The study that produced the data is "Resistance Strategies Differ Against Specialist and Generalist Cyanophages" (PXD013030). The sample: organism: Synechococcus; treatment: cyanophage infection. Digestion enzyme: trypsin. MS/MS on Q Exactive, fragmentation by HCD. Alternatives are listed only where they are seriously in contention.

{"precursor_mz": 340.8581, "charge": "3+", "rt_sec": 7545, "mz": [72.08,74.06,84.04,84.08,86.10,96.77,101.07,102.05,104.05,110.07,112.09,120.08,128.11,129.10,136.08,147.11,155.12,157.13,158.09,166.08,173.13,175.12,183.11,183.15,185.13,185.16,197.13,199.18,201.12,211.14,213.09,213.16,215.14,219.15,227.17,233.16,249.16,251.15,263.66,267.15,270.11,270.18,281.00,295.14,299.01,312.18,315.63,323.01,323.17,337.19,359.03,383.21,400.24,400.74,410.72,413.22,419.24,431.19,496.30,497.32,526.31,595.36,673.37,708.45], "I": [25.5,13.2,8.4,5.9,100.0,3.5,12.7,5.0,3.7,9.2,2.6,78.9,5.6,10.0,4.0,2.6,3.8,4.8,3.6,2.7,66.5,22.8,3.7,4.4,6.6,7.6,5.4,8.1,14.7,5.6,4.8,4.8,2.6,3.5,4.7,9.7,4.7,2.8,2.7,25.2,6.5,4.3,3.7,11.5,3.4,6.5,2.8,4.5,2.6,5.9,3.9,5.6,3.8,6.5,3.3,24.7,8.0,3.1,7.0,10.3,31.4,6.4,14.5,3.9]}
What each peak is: 175.12 = y1 +R, 312.18 = y2 +H, 413.22 = y3 +T, 526.31 = y4 +I, 263.66 = y4^2+, 673.37 = y5 +F, 337.19 = y5^2+, 410.72 = y6^2+ +F, 201.12 = b2 +TV, 158.09 = y1-17, 183.11 = b2-18, 74.06 = a1, 173.13 = a2, 197.13 = IT-18 internal, 215.14 = IT internal, 267.15 = FF-28 internal, 295.14 = FF internal, 72.08 = imm. V, 86.10 = imm. L/I, 110.07 = imm. H, 112.09 = imm. R-17, 120.08 = imm. F
What it could be:
- TVFFITHR	confident
Modified residues: none
Monoisotopic mass: 1019.5553 Da
Precursor error: -2.7 ppm
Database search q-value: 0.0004
Observed mass: 1019.552 Da
Order not fixed by the main ion series: T1-V2